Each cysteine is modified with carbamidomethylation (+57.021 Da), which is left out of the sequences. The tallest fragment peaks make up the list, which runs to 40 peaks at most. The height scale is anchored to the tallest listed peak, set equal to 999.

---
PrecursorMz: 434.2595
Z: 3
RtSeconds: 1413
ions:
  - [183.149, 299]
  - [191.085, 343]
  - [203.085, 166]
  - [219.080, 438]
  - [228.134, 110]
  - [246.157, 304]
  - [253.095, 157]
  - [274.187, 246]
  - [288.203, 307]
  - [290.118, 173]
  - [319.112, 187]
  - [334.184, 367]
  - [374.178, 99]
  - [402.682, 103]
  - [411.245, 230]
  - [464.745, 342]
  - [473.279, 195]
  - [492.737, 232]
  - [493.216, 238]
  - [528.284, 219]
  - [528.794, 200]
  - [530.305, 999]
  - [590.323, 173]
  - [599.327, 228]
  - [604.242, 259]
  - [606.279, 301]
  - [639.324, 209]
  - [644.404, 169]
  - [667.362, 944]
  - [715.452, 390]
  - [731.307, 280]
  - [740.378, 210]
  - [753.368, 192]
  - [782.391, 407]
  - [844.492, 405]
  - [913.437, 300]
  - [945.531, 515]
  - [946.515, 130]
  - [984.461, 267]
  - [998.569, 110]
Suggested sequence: KVQTEADRLLK
Reliability: 99%
Theoretical neutral mass: 1299.7510 Da; Precursor neutral mass: 1299.757 Da; Residues the ladder does not order: K1-Q3, D7-R8, L9-K11
What each peak is:
- y5, 644.404
- y6, 715.452
- y7, 844.492
- y8, 945.531
- y8^2, 473.279
- b8^2, 464.745
- y9-NH3^2, 528.794
Probably mixed in: VSMAMDHGVQAR, charge 3, m/z 434.54; its peaks: y2 246.157, y5 530.305, y6 667.362, y7 782.391, y8 913.437

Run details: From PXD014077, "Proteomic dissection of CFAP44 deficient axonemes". Species sampled: Leishmania mexicana MHOM/GT/2001/U1103. The sample: strain: MHOM/GT/2001/U1103 Cas9 T7; material: flagellar skeletons (axonemes) of promastigotes; genotype: parental (Cas9 T7); extract: detergent- and salt-insoluble flagellar skeleton fraction. The protein sample was treated with trypsin for digestion. Instrument used: Q Exactive. Fragmentation used: HCD.